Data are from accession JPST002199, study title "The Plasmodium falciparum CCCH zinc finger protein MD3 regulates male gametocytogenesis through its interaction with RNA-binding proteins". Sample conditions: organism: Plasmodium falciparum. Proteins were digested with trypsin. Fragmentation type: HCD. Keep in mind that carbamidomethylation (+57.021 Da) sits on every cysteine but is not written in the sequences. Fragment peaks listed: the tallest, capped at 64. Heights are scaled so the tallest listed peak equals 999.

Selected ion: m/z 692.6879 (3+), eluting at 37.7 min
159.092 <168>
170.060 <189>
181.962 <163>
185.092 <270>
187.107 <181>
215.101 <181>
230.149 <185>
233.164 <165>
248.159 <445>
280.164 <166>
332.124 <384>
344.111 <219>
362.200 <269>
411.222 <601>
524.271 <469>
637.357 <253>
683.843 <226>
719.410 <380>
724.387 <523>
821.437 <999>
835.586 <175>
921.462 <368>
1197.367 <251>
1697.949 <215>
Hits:
1) VDNNLKIDDLDPSIFETK (0.90)
Mods: none; Elemental formula: C91H146N22O33; Precursor error: -0.2 ppm; Share of listed intensity explained: 55%; Backbone bonds with an ion: 6 of 17; Precursor neutral mass: 2075.042 Da; Termini: one end was not made by the enzyme
Fragment ions: 248.159 is y2 | 524.271 is y4 | 637.357 is y5 | 724.387 is y6 | 821.437 is y7 | 411.222 is y7^2 | 215.101 is b2 | 230.149 is y2-H2O | 187.107 is a2 | 185.092 is int PS